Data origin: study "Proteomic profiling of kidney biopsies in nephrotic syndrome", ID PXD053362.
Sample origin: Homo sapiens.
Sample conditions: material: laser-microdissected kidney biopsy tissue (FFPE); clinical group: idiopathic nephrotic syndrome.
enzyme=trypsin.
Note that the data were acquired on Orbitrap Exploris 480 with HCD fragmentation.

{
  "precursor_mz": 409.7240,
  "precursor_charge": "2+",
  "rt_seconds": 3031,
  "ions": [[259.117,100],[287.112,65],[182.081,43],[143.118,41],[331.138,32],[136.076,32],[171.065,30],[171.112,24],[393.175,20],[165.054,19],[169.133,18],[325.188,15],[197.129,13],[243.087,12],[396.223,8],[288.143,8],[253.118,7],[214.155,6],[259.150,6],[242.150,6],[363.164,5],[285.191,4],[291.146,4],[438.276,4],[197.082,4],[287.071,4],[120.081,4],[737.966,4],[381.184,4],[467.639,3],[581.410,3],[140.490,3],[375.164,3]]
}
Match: GLAPVQAY, probability 98%
Mods: none | Formula: C38H59N9O11 | Mass error: +0.1 ppm | Intensity explained: 34% | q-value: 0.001 | Organism: Homo sapiens | Stretches of unproven order: G1-L2, P4-V5
Fragment matches: Y immonium = 136.08, a2 = 143.12, b2 = 171.11, y1 = 182.08, a3 = 214.16, b3 = 242.15, y2 = 253.12, internal PVQ = 325.19, y3-H2O = 363.16, internal APVQ = 396.22, b5 = 438.28